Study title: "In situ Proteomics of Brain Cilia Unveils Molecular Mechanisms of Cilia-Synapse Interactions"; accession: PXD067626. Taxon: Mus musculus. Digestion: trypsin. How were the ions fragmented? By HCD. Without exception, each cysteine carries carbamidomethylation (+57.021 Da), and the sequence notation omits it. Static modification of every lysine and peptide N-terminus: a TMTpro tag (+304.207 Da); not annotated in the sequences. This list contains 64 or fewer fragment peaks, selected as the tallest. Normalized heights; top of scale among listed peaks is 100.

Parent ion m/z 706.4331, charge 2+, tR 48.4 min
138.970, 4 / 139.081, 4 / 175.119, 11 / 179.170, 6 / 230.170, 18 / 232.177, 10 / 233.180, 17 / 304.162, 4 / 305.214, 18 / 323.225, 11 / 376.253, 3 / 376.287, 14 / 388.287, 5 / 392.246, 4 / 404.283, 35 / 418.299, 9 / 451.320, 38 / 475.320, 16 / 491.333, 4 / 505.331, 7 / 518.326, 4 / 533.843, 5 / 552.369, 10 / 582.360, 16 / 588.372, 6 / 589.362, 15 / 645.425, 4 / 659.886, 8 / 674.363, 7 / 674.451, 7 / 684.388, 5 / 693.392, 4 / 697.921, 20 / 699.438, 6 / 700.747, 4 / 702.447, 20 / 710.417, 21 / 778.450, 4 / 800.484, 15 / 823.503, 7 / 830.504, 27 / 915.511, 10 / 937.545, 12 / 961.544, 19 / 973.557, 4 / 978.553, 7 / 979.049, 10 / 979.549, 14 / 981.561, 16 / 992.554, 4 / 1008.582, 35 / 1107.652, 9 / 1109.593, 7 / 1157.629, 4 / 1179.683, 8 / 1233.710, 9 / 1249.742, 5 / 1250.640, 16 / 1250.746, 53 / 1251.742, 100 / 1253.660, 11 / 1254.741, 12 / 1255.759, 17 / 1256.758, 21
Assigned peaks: tag ion = 305.214, a1 = 376.287, b1 = 404.283, y1 = 451.320, b2 = 475.320, y2 = 582.360, b3 = 589.362, a4 = 674.451, y3-NH3 = 693.392, precursor-NH3^2 = 697.921, b4 = 702.447, y3 = 710.417, y4 = 823.503, b5 = 830.504, y5 = 937.545, b6 = 961.544, y6 = 1008.582
Assignment: VANLQMK
Probability: 0.99
Also possible: none found
PTMs: only the fixed ones
Elemental formula: C50[13C]14H112N12[15N]4O16S
Calculated monoisotopic mass: 1410.8514 Da
Error: +0.2 ppm
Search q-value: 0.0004
From protein: Cytoplasmic dynein 1 heavy chain 1 (Dync1h1, Q9JHU4)
Location: 1234-1240
Species: Mus musculus
Residues whose order the peaks leave open: none